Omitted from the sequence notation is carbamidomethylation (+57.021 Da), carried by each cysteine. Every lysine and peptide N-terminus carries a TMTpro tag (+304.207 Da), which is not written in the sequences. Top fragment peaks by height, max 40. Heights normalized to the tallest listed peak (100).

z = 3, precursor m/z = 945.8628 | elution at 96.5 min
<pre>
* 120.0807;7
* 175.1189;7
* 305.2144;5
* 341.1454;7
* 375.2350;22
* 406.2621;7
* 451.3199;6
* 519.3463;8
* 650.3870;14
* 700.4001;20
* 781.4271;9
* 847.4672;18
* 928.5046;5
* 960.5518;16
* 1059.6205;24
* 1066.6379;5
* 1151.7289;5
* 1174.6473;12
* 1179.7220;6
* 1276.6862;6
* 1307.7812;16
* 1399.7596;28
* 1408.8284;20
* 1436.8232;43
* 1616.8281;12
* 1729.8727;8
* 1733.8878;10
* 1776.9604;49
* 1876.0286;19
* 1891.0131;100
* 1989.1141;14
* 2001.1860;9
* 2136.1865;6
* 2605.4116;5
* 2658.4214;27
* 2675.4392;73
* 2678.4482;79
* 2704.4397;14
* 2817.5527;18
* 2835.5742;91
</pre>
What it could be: {"FTRPIFIQEPQDVIFPLDLSR": "98%"}
Modified residues: only the fixed ones
Molecular formula: C127[13C]7H208N30[15N]2O35
Theoretical neutral mass: 2834.5655 Da
Precursor error: +0.4 ppm
Explained intensity: 52%
Backbone bonds with an ion: 11 of 20
Order taken from the database: F1-F6, P10-Q11, P16-D18, L19-S20
Fragment annotation: {"120.08": "imm(F)", "175.12": "y1", "305.21": "cleaved tag", "341.15": "internal PQD", "375.24": "y3", "700.40": "y6", "847.47": "y7", "960.55": "y8", "1059.62": "y9", "1066.64": "b6", "1151.73": "a7", "1174.65": "y10", "1179.72": "b7", "1307.78": "b8", "1399.76": "y12", "1408.83": "a9", "1436.82": "b9", "1776.96": "b12", "1876.03": "b13", "1989.11": "b14", "2136.19": "b15", "2835.57": "prec"}

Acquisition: The sample was obtained from Rattus norvegicus. Sample details: material: hippocampus; time: aged (70 weeks old at start); tmt mix: ethanol gavage and water gavage rats; fraction: 14. The proteins underwent trypsin digestion. The data come from Q Exactive HF.